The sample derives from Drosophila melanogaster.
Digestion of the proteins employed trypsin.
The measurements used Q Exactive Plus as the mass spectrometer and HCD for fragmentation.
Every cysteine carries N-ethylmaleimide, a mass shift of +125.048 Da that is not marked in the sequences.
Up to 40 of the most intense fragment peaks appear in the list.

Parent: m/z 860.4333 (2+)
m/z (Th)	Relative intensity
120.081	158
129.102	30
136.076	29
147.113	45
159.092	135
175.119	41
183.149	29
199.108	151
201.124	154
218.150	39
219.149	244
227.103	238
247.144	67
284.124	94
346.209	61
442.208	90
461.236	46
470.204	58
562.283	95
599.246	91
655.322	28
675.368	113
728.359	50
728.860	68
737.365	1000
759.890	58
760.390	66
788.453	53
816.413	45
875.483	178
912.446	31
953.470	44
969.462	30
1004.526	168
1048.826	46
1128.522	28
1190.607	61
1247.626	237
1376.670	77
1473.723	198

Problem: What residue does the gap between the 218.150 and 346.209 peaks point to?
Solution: The interval measures 128.059 and matches glutamine (Q), residue mass 128.059.

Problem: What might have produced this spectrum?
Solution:
- FVPEGWESLLTDQAK (99%)

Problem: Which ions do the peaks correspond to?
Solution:
120.081	imm. F
129.102	y1-H2O
147.113	y1
159.092	imm. W
199.108	internal-PE-CO
201.124	y2-NH3
218.150	y2
219.149	a2
227.103	internal-PE
247.144	b2
284.124	internal-PEG
346.209	y3
461.236	y4
470.204	internal-PEGW
562.283	y5
599.246	internal-PEGWE
675.368	y6
728.359	y13-H2O++
728.860	y13-H2O++ iso1
737.365	y13++
788.453	y7
875.483	y8
1004.526	y9
1190.607	y10
1247.626	y11
1376.670	y12
1473.723	y13

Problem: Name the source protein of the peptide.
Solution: Pyridoxal-dependent decarboxylase domain-containing protein 1 (Dmel\CG1486, Q9VRG8), residues 586 to 600.

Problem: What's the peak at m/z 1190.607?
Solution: m/z 1190.607 is y10: the last 10 residues (WESLLTDQAK), charge 1+.